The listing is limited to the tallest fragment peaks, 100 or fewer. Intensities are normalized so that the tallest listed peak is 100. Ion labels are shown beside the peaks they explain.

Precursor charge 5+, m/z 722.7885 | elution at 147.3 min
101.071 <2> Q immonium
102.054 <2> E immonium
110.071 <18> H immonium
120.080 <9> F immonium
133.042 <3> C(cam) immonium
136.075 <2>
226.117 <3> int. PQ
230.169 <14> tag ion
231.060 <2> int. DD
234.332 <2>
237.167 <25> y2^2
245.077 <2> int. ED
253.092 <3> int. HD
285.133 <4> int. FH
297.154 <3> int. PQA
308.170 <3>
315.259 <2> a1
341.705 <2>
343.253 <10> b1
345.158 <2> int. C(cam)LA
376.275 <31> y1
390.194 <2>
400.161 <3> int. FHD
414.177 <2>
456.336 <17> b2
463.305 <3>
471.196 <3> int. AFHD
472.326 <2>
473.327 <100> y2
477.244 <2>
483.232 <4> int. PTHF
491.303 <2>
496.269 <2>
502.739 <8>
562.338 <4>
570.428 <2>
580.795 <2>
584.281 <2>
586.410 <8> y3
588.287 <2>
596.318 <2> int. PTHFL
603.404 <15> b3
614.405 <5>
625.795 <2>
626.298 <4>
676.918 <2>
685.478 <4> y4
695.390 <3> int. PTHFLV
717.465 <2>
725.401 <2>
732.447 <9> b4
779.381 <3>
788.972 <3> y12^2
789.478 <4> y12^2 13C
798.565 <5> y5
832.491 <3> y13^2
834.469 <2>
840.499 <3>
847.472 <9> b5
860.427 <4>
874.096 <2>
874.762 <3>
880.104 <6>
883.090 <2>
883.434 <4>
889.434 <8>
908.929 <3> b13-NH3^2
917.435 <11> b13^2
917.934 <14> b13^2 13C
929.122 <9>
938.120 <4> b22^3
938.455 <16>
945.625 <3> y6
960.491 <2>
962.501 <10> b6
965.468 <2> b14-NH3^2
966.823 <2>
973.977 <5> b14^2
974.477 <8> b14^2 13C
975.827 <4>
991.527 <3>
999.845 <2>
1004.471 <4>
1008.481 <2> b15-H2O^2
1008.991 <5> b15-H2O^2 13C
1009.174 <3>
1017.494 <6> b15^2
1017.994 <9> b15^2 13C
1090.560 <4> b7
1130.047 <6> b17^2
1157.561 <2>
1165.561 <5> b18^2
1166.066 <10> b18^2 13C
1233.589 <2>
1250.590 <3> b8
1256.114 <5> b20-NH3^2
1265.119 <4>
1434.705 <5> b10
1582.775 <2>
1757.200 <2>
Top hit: (tmt)-IIFEDDQC(cam)LAFHDISPQAPTHFLVIPK(tmt)
Certainty: 99%
Runners-up: n/a
Mods: a TMT 6/10/11-plex tag on the N-terminus, carbamidomethylation on C8 and a TMT 6/10/11-plex tag on K27
Molecular formula: C162[13C]8H259N37[15N]2O45S
Error: -1.3 ppm
Explained intensity: 74%
Order not fixed by the main ion series: L9-A10, F11-D13, P16-Q17, P19-H21

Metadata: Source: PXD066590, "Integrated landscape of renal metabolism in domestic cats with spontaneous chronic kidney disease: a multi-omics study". The sample was sourced from Felis catus. Sample details: material: kidney cortex. The enzyme used for digestion was trypsin. Acquisition was done on Orbitrap Fusion Lumos.